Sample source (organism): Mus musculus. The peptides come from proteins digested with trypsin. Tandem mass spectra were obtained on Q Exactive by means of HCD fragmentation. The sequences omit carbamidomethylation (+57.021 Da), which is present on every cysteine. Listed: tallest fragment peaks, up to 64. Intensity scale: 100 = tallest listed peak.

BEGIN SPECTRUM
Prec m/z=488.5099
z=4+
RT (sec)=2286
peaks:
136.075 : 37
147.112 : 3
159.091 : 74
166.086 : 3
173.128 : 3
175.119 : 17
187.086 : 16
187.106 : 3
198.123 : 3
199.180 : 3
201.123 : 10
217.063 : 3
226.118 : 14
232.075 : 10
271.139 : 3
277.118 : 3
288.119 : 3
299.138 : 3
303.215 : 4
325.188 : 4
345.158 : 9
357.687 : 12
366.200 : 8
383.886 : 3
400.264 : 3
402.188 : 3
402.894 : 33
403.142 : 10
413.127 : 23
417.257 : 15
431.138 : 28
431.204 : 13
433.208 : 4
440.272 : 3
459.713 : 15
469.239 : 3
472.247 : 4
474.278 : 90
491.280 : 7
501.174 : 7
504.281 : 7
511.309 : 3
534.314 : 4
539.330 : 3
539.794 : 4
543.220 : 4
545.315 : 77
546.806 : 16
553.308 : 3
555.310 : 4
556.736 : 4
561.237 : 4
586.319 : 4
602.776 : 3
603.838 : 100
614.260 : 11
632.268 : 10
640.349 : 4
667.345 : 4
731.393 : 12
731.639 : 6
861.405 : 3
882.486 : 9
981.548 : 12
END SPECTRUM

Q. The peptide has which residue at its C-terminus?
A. K = lysine.

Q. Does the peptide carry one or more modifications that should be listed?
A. Yes. Modification entry: a diglycine remnant of ubiquitin on K11.

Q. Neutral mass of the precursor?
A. With 1.00728 as the proton mass, (m/z − 1.00728) × 4 = 1950.010 Da.

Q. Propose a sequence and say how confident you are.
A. CALSEALPQVK[GG]EAHRK 0.99

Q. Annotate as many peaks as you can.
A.
| m/z | ion |
|---|---|
| 147.112 | y1 |
| 232.075 | b2 |
| 288.119 | SEA internal |
| 303.215 | y2 |
| 325.188 | PQV internal |
| 345.158 | b3 |
| 402.894 | y9+++ |
| 440.272 | y3 |
| 491.280 | y7++ |
| 511.309 | y4 |
| 543.220 | b5-H2O |
| 555.310 | y8++ |
| 561.237 | b5 |
| 603.838 | y9++ |
| 614.260 | b6-H2O |
| 632.268 | b6 |
| 640.349 | y5 |
| 882.486 | y6 |
| 981.548 | y7 |

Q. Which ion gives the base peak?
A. That peak, m/z 603.838, is y9++: the last 9 residues (PQVKEAHRK), charge 2+.

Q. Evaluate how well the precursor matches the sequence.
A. Expected m/z 488.5099; deviation 0.0 ppm.

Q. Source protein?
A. Outer kinetochore KNL1 complex subunit ZWINT (Zwint, Q9CQU5), residues 118 to 133.